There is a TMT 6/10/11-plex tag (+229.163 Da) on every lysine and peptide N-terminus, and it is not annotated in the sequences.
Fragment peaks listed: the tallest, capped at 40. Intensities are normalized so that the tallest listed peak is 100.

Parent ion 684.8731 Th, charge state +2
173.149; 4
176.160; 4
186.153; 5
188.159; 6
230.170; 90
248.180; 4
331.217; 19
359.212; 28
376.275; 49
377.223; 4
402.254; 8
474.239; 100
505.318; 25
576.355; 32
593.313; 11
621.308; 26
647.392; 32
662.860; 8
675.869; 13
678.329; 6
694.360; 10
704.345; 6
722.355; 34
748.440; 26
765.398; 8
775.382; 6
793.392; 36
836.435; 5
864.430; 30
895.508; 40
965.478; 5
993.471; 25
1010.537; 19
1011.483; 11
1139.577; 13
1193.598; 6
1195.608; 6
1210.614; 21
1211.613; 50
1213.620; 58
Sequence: EDFTAAEK (confident)
PTMs: only the fixed ones; Molecular formula: C55[13C]8H99N11[15N]2O20; Calculated monoisotopic mass: 1367.7338 Da; Matched intensity: 76%; Bonds covered: 7 of 7; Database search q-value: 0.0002; Organism: Drosophila melanogaster; Precursor neutral mass: 1367.732 Da
Identified fragments: 230.170 = whole tag | 331.217 = a1 | 359.212 = b1 | 376.275 = y1 | 474.239 = b2 | 505.318 = y2 | 576.355 = y3 | 593.313 = a3 | 621.308 = b3 | 647.392 = y4 | 675.869 = prec-H2O++ | 694.360 = a4 | 704.345 = b4-H2O | 722.355 = b4 | 748.440 = y5 | 765.398 = a5 | 775.382 = b5-H2O | 793.392 = b5 | 836.435 = a6 | 864.430 = b6 | 895.508 = y6 | 965.478 = a7 | 993.471 = b7 | 1010.537 = y7

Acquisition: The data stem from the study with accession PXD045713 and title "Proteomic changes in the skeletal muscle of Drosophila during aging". Sample organism: Drosophila melanogaster. Sample conditions: run type: fraction series; strain: w1118; material: thorax (skeletal muscle), male; mixed conditions: age 1 week and 8 weeks; fraction: 1. Proteins were proteolysed with trypsin. Spectra were recorded on Orbitrap Fusion using HCD fragmentation.